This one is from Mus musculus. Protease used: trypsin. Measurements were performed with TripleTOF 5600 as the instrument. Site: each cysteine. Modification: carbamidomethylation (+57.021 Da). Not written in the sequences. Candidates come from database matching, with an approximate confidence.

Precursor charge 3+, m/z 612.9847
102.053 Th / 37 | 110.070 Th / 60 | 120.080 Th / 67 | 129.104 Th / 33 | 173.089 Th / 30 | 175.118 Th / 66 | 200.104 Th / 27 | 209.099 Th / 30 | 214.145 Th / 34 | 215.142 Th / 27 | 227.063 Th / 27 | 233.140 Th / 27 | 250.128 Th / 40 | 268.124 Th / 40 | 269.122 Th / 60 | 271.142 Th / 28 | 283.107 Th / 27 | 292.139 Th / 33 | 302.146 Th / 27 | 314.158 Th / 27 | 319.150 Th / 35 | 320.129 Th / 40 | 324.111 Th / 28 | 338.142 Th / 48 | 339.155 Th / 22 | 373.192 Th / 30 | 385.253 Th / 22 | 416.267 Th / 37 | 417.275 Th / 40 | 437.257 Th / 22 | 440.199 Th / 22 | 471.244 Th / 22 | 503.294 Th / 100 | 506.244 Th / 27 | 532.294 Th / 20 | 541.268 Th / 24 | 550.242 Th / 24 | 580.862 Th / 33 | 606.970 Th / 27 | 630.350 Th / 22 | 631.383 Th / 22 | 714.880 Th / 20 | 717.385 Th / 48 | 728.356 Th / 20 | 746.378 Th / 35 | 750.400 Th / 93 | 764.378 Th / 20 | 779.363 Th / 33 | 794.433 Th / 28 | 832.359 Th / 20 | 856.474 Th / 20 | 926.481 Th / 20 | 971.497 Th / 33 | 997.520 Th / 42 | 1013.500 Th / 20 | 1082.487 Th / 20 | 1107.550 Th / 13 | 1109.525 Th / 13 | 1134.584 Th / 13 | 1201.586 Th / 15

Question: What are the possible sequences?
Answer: {"EAHAQALQDRVDSLQR": "99%"}

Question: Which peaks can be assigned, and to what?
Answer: [(102.053, "a1"), (110.070, "imm H"), (173.089, "a2"), (175.118, "y1"), (269.122, "b5 2+"), (320.129, "b3-H2O"), (338.142, "b3"), (416.267, "y3"), (437.257, "y7 2+"), (503.294, "y4"), (606.970, "prec-H2O 3+"), (714.880, "y12 2+"), (717.385, "y6"), (750.400, "y13 2+"), (856.474, "y7-NH3"), (971.497, "y8-NH3"), (1201.586, "b11-H2O")]

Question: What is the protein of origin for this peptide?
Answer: Rootletin (Crocc, Q8CJ40), residues 1669 to 1684.

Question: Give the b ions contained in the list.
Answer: b3 and b5.